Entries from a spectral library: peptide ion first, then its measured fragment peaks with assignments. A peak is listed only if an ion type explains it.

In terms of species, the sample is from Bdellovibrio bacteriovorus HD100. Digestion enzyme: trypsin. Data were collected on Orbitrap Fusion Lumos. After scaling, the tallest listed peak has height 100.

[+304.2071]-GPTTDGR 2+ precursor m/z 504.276
{158.092, 7} y1-NH3 | {175.119, 7} y1 |
{215.114, 6} y2-NH3 | {232.140, 100} y2 |
{305.215, 2} whole tag | {330.140, 3} y3-NH3 |
{347.167, 5} y3 | {362.236, 15} b1 |
{415.184, 2} internal-PTTD | {431.190, 2} y4-NH3 |
{448.216, 2} y4 | {532.342, 2} a3 |
{542.329, 4} b3-H2O | {560.337, 9} b3 |
{643.373, 2} b4-H2O | {646.317, 5} y6 |
{661.384, 4} b4 | {758.398, 2} b5-H2O |
{776.412, 32} b5
Posterior probability: 98%

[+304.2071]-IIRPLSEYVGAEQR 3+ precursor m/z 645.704
{175.119, 31} y1 | {240.098, 3} internal-EQ-H2O |
{258.108, 5} internal-EQ | {285.167, 3} y2-H2O |
{286.150, 17} y2-NH3 | {303.177, 100} y2 |
{305.215, 5} whole tag | {344.245, 24} b3(2+) |
{384.259, 16} b4-NH3(2+) | {390.304, 5} a1 |
{418.298, 30} b1 | {427.218, 3} internal-PLSE |
{432.220, 3} y3 | {484.317, 3} b6-NH3(2+) |
{492.829, 3} b6(2+) | {503.258, 5} y4 |
{531.381, 11} b2 | {543.252, 4} y5-NH3 |
{557.351, 27} b7(2+) | {560.278, 35} y5 |
{638.881, 25} b8(2+) | {640.033, 10} precursor-NH3(3+) |
{659.346, 23} y6 | {670.456, 34} b3-NH3 |
{688.415, 17} b9(2+) | {716.927, 56} b10(2+) |
{752.444, 42} b11(2+) | {759.407, 8} y13(2+) |
{816.967, 52} b12(2+) | {822.409, 39} y7 |
{951.452, 12} y8 | {1020.477, 2} y9-H2O |
{1038.483, 35} y9 | {1096.664, 6} b7-NH3 |
{1113.695, 3} b7 | {1151.566, 8} y10 |
{1230.603, 4} y11-H2O | {1248.619, 77} y11 |
{1276.746, 5} b8 | {1387.696, 11} y12-NH3 |
{1500.777, 12} y13-NH3 | {1632.912, 2} b12
Posterior probability: 99%

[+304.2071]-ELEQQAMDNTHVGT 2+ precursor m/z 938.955
{110.071, 100} imm H | {294.158, 4} internal-HVG |
{305.214, 7} whole tag | {313.113, 6} internal-DNT-H2O |
{331.124, 6} internal-DNT | {338.182, 8} internal-THV |
{353.156, 9} internal-NTH | {361.117, 5} internal-MDN |
{395.201, 4} y4-H2O | {406.262, 7} a1 |
{413.213, 36} y4 | {434.256, 42} b1 |
{514.261, 5} y5 | {519.345, 5} a2 |
{547.340, 30} b2 | {628.303, 8} y6 |
{648.388, 4} a3 | {676.383, 56} b3 |
{792.874, 47} b11-NH3(2+) | {801.380, 16} b11(2+) |
{804.441, 47} b4 | {904.501, 7} a5 |
{932.499, 48} b5 | {1003.536, 53} b6 |
{1056.435, 4} y10-NH3 | {1134.574, 28} b7 |
{1249.605, 32} b8 | {1250.606, 41} b8 13C |
{1363.646, 21} b9 | {1364.646, 31} b9 13C |
{1436.692, 7} a10 | {1437.704, 8} a10 13C |
{1446.677, 18} b10-H2O | {1464.690, 29} b10
Posterior probability: 99%